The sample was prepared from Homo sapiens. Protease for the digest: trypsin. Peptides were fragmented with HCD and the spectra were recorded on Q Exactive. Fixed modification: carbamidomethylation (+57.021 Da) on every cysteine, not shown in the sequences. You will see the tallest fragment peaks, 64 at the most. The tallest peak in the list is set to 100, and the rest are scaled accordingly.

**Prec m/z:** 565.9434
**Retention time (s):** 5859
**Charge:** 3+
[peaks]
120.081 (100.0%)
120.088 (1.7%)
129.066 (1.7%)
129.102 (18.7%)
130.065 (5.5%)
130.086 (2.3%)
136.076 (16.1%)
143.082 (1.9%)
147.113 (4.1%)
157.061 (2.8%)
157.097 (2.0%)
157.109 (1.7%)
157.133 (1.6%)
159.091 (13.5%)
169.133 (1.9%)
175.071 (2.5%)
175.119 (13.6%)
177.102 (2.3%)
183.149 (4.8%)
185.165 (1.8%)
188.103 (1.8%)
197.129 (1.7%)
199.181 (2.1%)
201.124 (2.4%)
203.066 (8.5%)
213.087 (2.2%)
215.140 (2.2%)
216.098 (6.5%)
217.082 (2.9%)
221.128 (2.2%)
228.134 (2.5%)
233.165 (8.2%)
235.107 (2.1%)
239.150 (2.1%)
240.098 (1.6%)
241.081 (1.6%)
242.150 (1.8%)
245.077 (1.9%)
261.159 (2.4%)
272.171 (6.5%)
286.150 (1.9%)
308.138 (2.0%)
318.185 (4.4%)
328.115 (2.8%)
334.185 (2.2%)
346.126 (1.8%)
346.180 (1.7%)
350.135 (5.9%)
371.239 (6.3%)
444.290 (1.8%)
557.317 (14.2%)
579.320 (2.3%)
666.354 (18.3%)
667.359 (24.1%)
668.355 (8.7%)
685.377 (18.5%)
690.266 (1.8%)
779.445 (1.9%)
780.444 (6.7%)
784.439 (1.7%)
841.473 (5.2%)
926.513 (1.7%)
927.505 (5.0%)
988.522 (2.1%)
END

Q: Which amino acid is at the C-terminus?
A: That is proline (P).

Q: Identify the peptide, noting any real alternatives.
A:
- NTDETFFGVQWVRP | secure

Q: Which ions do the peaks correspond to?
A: 120.08 -> imm. F, 129.10 -> int GV-28, 685.38 -> y5, 557.32 -> y4, 159.09 -> imm. W, 668.36 -> y5-17, 216.10 -> b2, 272.17 -> y2, 371.24 -> y3, 841.47 -> y7, 217.08 -> int TD, 328.12 -> int TDE-18, 228.13 -> int VQ, 988.52 -> y8, 157.10 -> int GV, 245.08 -> int DE, 690.27 -> b6-18, 346.13 -> int TDE, 188.10 -> a2, 784.44 -> y6

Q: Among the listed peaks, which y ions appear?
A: y2, y3, y4, y5, y6, y7 and y8.